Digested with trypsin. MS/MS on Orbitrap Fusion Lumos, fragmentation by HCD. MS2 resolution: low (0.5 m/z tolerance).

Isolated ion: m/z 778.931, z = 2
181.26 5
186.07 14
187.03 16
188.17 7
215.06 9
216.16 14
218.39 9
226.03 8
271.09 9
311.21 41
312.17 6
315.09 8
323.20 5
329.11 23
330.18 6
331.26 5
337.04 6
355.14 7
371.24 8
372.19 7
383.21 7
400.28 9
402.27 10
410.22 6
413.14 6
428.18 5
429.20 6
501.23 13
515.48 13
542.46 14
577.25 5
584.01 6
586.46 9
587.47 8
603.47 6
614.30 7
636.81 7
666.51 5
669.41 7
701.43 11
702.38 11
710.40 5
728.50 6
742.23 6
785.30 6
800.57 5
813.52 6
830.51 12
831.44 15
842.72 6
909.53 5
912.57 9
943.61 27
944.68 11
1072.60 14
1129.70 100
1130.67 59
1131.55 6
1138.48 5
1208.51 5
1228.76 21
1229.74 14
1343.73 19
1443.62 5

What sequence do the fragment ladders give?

The precursor ion at m/z 778.931 carries charge 2+, so its neutral mass is 1555.847 Da.

y-ion series, C-terminus onward, starting at 19.018 (water plus a proton):
y2 218.39: +199.37 = a gap (could be A + K/Q, in either order)
y3 331.26: +112.87 = L/I
y4 402.27: +71.01 = A
y5 515.48: +113.21 = L/I
y6 586.46: +70.98 = A
y7 701.43: +114.97 = D
y8 830.51: +129.08 = E
y9 943.61: +113.10 = L/I
y10 1072.60: +128.99 = E
y11 1129.70: +57.10 = G
y12 1228.76: +99.06 = V
The whole peptide (MH+) lies 328.09 above the last y ion, matching an unresolved gap

b series, reading in from the N-terminus, initial value a proton (1.007):
b2 215.06: +214.05 = a gap (could be D + V, or L/I + T, in either order)
b3 329.11: +114.05 = N
b4 428.18: +99.07 = V
b? 614.30: +186.12 = a gap (could be W, or A + D, or E + G, or S + V, in either order)

Combined: (214.05 Da)NVGELEDALAL(199.37 Da). These steps give only the mass of each gap. Read L as L or I.

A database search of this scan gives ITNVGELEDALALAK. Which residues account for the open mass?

Gap 214.05 -> IT (214.132)
Gap 199.37 -> AK (199.132)
Total: 1555.846 Da calculated, 1555.847 Da from the precursor.

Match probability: 0.99
Matched peaks: 215.06 b2+, 218.39 y2+, 311.21 b3-H2O+, 329.11 b3+, 331.26 y3+, 400.28 a4+, 402.27 y4+, 410.22 b4-H2O+, 428.18 b4+, 515.48 y5+, 586.46 y6+, 614.30 b6+, 701.43 y7+, 710.40 b7-NH3+, 813.52 y8-NH3+, 830.51 y8+, 943.61 y9+, 944.68 y9+ iso1, 1072.60 y10+, 1129.70 y11+, 1130.67 y11+ iso1, 1228.76 y12+, 1229.74 y12+ iso1